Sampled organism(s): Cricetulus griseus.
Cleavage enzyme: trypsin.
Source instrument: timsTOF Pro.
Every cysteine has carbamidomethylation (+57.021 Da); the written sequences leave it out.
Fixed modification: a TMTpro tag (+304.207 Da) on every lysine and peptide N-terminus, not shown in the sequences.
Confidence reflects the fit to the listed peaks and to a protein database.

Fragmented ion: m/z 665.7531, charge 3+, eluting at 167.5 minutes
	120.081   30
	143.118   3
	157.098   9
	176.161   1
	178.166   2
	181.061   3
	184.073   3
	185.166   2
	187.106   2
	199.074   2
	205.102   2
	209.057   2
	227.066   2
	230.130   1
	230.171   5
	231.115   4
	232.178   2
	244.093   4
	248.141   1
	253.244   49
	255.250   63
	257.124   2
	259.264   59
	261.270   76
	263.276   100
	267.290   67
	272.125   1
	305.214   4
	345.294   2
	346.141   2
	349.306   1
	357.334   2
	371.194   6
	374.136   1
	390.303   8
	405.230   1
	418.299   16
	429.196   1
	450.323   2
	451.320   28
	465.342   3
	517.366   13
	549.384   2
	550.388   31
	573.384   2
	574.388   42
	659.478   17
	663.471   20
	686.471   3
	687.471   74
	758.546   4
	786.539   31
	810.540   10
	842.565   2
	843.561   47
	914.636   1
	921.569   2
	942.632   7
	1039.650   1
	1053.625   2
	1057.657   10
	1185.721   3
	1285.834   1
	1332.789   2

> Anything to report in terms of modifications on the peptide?
No reportable modification.

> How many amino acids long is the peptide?
Its length is 13 residues.

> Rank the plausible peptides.
IVGLVGVDQFLVK [confident]

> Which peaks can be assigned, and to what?
  451.320 y1
  550.388 y2
  663.471 y3
  810.540 y4
  1053.625 y6
  418.299 b1
  517.366 b2
  574.388 b3
  687.471 b4
  786.539 b5
  843.561 b6
  942.632 b7
  1057.657 b8
  1185.721 b9
  1332.789 b10
  921.569 y5-NH3
  1039.650 b8-H2O
  390.303 a1
  659.478 a4
  758.546 a5
  914.636 a7
  157.098 int. VG
  244.093 int. DQ
  272.125 int. GVD
  371.194 int. VGVD
  120.081 imm(F)
  305.214 cleaved tag

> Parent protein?
Elongation factor 2 (EEF2, P09445), residues 469 to 481; it is shared, with other genes numbering 3.

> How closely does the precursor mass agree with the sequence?
The error is -2.5 ppm, given a calculated m/z of 665.7548.

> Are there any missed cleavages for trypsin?
None were missed.

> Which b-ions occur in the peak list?
b1, b2, b3, b4, b5, b6, b7, b8, b9 and b10.